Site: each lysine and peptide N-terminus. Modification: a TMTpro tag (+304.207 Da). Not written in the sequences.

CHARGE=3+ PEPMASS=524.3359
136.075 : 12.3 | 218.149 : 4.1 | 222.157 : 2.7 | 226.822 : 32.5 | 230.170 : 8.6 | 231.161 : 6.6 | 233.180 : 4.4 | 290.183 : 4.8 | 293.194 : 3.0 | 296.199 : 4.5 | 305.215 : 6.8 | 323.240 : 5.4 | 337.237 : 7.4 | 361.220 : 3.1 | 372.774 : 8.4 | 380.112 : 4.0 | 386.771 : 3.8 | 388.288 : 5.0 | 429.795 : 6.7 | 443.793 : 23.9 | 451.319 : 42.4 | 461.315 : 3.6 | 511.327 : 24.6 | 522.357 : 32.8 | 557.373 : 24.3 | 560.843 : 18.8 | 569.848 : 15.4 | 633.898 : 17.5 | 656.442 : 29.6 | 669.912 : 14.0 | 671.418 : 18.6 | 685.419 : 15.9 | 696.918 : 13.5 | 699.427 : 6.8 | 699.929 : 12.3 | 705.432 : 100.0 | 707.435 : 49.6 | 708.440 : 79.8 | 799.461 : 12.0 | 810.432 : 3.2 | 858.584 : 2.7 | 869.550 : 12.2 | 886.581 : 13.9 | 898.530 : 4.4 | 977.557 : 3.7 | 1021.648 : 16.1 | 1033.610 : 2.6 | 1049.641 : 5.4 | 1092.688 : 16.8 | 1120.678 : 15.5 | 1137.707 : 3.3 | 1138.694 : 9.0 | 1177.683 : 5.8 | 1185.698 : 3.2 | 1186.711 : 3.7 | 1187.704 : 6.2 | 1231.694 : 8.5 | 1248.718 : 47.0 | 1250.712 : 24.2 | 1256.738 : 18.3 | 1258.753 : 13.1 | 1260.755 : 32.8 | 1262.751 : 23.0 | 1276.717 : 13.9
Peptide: RIVVNYAK
Estimated confidence: high
Theoretical neutral mass: 1569.9852 Da
Backbone bonds with an ion: 6 of 7
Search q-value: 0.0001
Assigned peaks:
  451.319 y1+
  522.357 y2+
  685.419 y3+
  799.461 y4+
  898.530 y5+
  461.315 b1+
  231.161 b1++
  337.237 b3++
  386.771 b4++
  886.581 b5+
  443.793 b5++
  1049.641 b6+
  1120.678 b7+
  560.843 b7++
  557.373 b2-NH3+
  656.442 b3-NH3+
  869.550 b5-NH3+
  858.584 a5+
  1021.648 a6+
  1092.688 a7+
  136.075 Y immonium
  305.215 cleaved tag

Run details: Digested with trypsin. Spectra were acquired on Orbitrap Fusion Lumos.